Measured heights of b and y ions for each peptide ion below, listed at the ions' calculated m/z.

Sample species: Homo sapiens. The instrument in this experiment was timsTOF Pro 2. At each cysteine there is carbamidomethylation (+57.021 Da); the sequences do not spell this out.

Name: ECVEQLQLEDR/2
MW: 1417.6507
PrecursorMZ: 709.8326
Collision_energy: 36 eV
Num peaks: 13
290.081 18 b_2
419.188 49 y_3
518.192 47 b_4
532.273 76 y_4
660.331 100 y_5
773.415 49 y_6
887.393 30 b_7
901.474 48 y_7
1000.477 24 b_8
1030.516 40 y_8
1129.519 29 b_9
1129.585 33 y_9
1289.615 21 y_10

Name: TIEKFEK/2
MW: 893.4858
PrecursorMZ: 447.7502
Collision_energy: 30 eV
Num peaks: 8
276.155 28 y_2
423.224 12 y_3
472.277 25 b_4
551.319 50 y_4
619.345 23 b_5
680.361 100 y_5
748.388 22 b_6
793.445 28 y_6

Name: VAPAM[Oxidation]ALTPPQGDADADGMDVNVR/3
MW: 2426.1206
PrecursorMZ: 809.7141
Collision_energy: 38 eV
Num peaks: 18
274.187 55 y_2
486.238 25 b_5
487.299 58 y_4
557.275 40 b_6
602.326 49 y_5
670.359 32 b_7
733.366 100 y_6
771.407 100 b_8
790.388 35 y_7
828.868 72 y_16^2+
868.460 47 b_9
879.392 61 y_17^2+
905.415 32 y_8
976.452 35 y_9
1080.488 48 y_21^2+
1091.479 27 y_10
1093.571 34 b_11
1164.533 33 y_23^2+

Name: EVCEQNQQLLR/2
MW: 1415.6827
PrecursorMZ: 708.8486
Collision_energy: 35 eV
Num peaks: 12
288.203 58 y_2
389.149 68 b_3
401.287 78 y_3
529.346 82 y_4
657.404 36 y_5
760.293 47 b_6
771.447 50 y_6
888.352 27 b_7
899.506 100 y_7
1016.410 73 b_8
1028.548 4 y_8
1188.579 30 y_9

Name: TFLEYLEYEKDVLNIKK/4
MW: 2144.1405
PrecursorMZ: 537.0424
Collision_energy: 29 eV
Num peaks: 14
249.123 60 b_2
357.747 64 y_6^2+
491.250 62 b_4
502.335 61 y_4
615.419 50 y_5
654.313 54 b_5
689.882 38 y_11^2+
714.487 70 y_6
746.424 81 y_12^2+
767.397 53 b_6
827.956 72 y_13^2+
829.514 100 y_7
896.440 51 b_7
957.609 38 y_8